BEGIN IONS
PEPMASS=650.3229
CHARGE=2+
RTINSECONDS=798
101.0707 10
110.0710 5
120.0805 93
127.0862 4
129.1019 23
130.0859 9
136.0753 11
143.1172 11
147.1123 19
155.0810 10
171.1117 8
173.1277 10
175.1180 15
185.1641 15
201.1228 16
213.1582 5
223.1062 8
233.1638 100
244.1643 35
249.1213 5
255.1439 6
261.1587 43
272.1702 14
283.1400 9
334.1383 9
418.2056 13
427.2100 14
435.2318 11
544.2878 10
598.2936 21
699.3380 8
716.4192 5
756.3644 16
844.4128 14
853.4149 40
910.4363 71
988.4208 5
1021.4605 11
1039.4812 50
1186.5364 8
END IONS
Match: LFEGPGTYYPR [secure, 99%]
Molecular formula: C62H86N14O17; Calculated monoisotopic mass: 1298.6295 Da; Mass error: +1.3 ppm; Bond coverage: 10 of 10; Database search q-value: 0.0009; Source protein: Major vault protein beta (mvpB, P54659); Position in protein: 152-162; Species: Dictyostelium discoideum; Order not fixed by the main ion series: none
Peak assignments: 120.08 [F immonium] | 127.09 [int. GP-CO] | 136.08 [Y immonium] | 155.08 [int. GP] | 175.12 [y1] | 233.16 [a2] | 255.14 [y2-NH3] | 261.16 [b2] | 272.17 [y2] | 334.14 [int. FEG] | 418.21 [y3-NH3] | 427.21 [y7++] | 435.23 [y3] | 598.29 [y4] | 699.34 [y5] | 756.36 [y6] | 853.41 [y7] | 910.44 [y8] | 1021.46 [y9-H2O] | 1039.48 [y9] | 1186.54 [y10]

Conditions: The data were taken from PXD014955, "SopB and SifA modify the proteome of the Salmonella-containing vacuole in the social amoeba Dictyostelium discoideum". The study's record names Dictyostelium discoideum and Salmonella enterica subsp. enterica serovar Typhimurium str. 14028S. The study asks how the Salmonella Typhimurium effectors SopB and SifA remodel the Salmonella-containing vacuole in the amoeba Dictyostelium discoideum. Fractions enriched in the vacuoles were isolated from amoebae infected with wild-type, sopB or sifA bacteria and analysed by gel-fractionated shotgun proteomics. Conditions of this sample: fraction: gel slice 3. Protein cleavage by trypsin. Acquired on Q Exactive with HCD.